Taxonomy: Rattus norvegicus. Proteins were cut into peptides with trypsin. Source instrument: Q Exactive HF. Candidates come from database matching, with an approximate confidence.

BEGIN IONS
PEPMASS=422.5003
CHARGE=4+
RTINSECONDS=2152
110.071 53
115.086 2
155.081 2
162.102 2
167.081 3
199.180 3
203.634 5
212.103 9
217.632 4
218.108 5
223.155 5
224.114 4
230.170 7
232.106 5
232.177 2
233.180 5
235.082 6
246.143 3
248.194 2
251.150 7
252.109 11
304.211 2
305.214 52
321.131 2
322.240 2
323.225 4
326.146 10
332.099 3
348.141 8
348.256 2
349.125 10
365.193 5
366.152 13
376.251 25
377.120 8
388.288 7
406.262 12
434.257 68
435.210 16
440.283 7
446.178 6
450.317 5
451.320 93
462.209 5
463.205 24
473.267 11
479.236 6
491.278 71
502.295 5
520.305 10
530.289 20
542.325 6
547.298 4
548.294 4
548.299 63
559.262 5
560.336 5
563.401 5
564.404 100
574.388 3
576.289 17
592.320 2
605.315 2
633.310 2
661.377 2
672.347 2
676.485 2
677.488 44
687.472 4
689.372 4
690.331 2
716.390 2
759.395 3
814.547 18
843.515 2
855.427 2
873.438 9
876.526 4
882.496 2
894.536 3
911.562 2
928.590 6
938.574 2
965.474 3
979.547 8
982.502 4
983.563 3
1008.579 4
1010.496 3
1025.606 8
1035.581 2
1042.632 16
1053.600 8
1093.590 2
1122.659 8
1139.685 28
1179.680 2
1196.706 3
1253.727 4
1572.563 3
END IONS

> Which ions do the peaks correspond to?
110.071 immonium H, 155.081 int GP, 212.103 int PN, 223.155 int HL-CO, 224.114 int NH-CO, 251.150 int HL, 252.109 int NH, 305.214 intact tag, 326.146 int PNN, 365.193 int NHL, 366.152 int NNH, 406.262 a1, 434.257 b1, 451.320 y1, 463.205 int PNNH, 473.267 b2-H2O, 479.236 int NNHL, 491.278 b2, 520.305 a3, 530.289 b3-H2O, 548.299 b3, 564.404 y2, 576.289 int PNNHL, 677.488 y3, 689.372 int PNNHLL, 759.395 b5, 814.547 y4, 855.427 b6-H2O, 873.438 b6, 911.562 y5-NH3, 928.590 y5, 982.502 a7, 1010.496 b7, 1025.606 y6-NH3, 1042.632 y6, 1122.659 y7-NH3, 1139.685 y7, 1179.680 y8-NH3, 1196.706 y8, 1253.727 y9

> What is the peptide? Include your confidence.
* [TMTpro]-EGGPNNHLLK[TMTpro], secure

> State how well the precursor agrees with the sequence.
The theoretical m/z is 422.5000, which gives an error of +0.6 ppm.

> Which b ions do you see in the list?
b1, b2, b3, b5, b6 and b7.